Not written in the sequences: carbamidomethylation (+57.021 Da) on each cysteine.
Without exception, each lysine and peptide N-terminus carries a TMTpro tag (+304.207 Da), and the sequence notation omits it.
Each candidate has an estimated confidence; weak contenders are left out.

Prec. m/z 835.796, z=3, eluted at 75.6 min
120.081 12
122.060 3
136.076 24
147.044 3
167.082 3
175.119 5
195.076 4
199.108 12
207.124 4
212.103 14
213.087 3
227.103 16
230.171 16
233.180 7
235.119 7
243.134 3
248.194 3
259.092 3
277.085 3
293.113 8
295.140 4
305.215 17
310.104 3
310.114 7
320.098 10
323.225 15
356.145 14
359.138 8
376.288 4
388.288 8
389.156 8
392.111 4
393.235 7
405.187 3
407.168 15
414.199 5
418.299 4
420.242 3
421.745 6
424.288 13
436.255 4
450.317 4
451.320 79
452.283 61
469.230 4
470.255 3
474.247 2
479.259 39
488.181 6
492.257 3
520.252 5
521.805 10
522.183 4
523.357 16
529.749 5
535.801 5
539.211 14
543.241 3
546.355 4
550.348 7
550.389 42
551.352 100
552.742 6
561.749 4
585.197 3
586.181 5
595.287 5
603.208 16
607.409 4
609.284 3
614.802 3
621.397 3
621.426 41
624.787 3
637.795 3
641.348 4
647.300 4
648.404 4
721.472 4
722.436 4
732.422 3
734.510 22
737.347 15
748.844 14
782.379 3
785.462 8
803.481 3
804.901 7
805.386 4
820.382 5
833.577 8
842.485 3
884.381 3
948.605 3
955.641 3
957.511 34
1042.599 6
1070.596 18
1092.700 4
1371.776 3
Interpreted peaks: 120.081 -> imm. F; 207.124 -> int PH-CO; 212.103 -> int PN; 235.119 -> int PH; 277.085 -> int M[Oxidation]E; 305.215 -> whole tag; 310.114 -> int HGD; 359.138 -> int PNM[Oxidation]; 392.111 -> int M[Oxidation]ED; 393.235 -> b_4^2+; 407.168 -> int PHGD; 421.745 -> b_5^2+; 424.288 -> a_1; 451.320 -> y_1; 452.283 -> b_1; 470.255 -> b_6-H2O^2+; 479.259 -> b_6^2+; 488.181 -> int PNM[Oxidation]E; 520.252 -> int PHGDI; 523.357 -> a_2; 535.801 -> b_7^2+; 550.389 -> y_2; 551.352 -> b_2; 603.208 -> int PNM[Oxidation]ED; 621.426 -> y_3; 641.348 -> b_9^2+; 648.404 -> b_3; 734.510 -> y_4; 785.462 -> b_4; 833.577 -> y_5; 842.485 -> b_5; 948.605 -> y_6; 957.511 -> b_6; 1042.599 -> a_7; 1070.596 -> b_7; 1371.776 -> y_10-CH4SO
Suggested sequence: FVPHGDIPNM[Oxidation]EDVLAVK (confidence 99%)
Modifications: oxidation on M10
Observed mass: 2504.366 Da

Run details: Species sampled: Rattus norvegicus. Recorded for this sample: material: whole brain. Proteins were digested with trypsin. The peptide ions were fragmented by HCD; the mass spectrometer was Orbitrap Fusion.